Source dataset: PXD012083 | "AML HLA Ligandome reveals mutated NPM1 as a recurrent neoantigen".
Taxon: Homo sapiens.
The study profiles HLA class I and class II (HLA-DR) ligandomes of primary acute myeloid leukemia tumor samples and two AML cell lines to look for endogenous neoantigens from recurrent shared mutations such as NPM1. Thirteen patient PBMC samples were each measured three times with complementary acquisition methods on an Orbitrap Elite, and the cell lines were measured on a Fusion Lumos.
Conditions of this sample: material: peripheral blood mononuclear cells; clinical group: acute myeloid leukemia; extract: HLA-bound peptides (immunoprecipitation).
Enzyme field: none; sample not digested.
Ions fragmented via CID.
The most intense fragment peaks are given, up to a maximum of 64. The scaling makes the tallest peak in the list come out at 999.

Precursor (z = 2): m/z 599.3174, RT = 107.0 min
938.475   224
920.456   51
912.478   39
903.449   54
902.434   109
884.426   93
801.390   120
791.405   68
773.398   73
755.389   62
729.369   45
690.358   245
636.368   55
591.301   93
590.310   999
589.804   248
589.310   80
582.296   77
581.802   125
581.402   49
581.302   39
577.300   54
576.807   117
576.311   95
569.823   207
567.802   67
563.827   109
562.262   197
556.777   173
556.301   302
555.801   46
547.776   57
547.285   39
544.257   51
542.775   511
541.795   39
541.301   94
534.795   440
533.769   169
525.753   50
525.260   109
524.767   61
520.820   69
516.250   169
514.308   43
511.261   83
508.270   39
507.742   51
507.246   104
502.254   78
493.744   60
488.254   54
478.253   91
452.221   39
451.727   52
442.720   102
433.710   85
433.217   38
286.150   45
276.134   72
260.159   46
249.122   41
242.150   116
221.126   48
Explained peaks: {"260.16": "y2 +QL", "508.27": "y4 +TF", "636.37": "y5 +K", "912.48": "y7 +FE", "534.80": "y8^2+ +R", "286.15": "b2 +ER", "433.22": "b3 +F", "562.26": "b4 +E", "690.36": "b5 +K", "791.41": "b6 +T", "938.48": "b7 +F", "533.77": "b8^2+ +Q", "242.15": "y2-18", "544.26": "b4-18", "773.40": "b6-18", "920.46": "b7-18", "524.77": "b8-18^2+", "525.26": "b8-17^2+", "590.31": "parent-18^2+"}
First choice: ERFEKTFQL - 99%
Mods: none; Precursor error: +1.1 ppm; Explained intensity: 41%; Protein: Mannosyl-oligosaccharide glucosidase (MOGS, Q13724); Position in protein: 370-378; Species: Homo sapiens; Residues the ladder does not order: none